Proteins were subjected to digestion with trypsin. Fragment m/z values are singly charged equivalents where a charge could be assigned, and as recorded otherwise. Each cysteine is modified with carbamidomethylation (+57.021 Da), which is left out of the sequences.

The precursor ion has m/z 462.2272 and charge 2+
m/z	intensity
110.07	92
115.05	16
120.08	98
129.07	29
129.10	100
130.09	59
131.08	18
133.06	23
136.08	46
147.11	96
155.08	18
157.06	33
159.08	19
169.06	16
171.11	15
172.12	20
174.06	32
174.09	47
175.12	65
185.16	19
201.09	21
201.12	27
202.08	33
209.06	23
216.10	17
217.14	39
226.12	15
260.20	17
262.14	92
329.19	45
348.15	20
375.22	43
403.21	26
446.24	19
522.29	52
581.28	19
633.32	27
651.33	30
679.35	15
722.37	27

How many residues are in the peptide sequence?
Peptide length = 8 residues.

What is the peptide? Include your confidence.
1) NSAEFLDK: secure

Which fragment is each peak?
- 120.08: immonium F
- 129.10: y1-H2O+
- 130.09: y1-NH3+
- 131.08: int. SA-CO
- 147.11: y1+
- 159.08: int. SA
- 174.09: a2+
- 201.09: int. AE
- 202.08: b2+
- 262.14: y2+
- 348.15: int. AEF
- 375.22: y3+
- 522.29: y4+
- 633.32: y5-H2O+
- 651.33: y5+
- 722.37: y6+

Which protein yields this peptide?
LOW QUALITY PROTEIN: uncharacterized protein LOC126911843 (LOC126911843, A0A9R0F2H8, Spodoptera frugiperda), residues 1197 to 1204; it is shared, with other genes numbering 4.

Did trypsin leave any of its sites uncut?
Zero missed sites.